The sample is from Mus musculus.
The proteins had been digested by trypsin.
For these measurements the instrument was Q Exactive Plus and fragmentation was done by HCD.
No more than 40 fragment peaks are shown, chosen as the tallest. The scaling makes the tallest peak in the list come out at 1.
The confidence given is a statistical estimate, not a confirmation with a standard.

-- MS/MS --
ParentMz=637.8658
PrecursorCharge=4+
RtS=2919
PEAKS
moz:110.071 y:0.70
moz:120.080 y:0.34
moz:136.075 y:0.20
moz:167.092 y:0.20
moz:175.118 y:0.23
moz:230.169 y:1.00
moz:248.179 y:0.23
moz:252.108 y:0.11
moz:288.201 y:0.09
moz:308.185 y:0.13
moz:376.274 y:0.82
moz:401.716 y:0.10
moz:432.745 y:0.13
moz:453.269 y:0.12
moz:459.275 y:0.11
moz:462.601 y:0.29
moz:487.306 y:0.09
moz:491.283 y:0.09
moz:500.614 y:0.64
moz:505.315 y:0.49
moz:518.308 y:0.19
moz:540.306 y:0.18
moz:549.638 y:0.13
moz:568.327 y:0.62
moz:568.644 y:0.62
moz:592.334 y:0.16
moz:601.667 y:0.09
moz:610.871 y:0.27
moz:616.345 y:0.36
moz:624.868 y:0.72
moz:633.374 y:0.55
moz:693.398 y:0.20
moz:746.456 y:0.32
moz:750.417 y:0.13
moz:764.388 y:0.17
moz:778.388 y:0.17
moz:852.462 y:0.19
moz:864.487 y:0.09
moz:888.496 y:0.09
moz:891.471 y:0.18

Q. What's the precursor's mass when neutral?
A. Applying (m/z − 1.00728) × 4 yields 2547.434 Da.

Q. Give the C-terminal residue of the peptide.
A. Lysine, K.

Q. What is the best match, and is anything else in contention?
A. [+229.1629]-TQFGDK[+229.1629]IHNFGVIQEK[+229.1629]
Certainty: 99%

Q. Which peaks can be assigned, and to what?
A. [(230.169, "cleaved tag"), (376.274, "y1"), (624.868, "b7^2"), (110.071, "immonium H"), (500.614, "b9^3"), (568.644, "b11^3"), (568.327, "b6^2"), (633.374, "y3"), (505.315, "y2"), (616.345, "y3-17"), (120.080, "immonium F"), (746.456, "y4"), (462.601, "b8^3"), (693.398, "b8^2"), (852.462, "b11^2"), (778.388, "b5"), (308.185, "y3-18^2"), (750.417, "b9^2"), (549.638, "b10^3"), (459.275, "b2"), (252.108, "internal HN"), (487.306, "y2-18"), (601.667, "b12^3")]

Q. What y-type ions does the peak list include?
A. y1, y2, y3 and y4.

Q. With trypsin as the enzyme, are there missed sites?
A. Yes, 1; the enzyme did not cut after K6.

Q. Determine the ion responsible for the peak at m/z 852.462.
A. m/z 852.462 is identified as b11^2, representing the first 11 residues (TQFGDKIHNFG), charge 2+.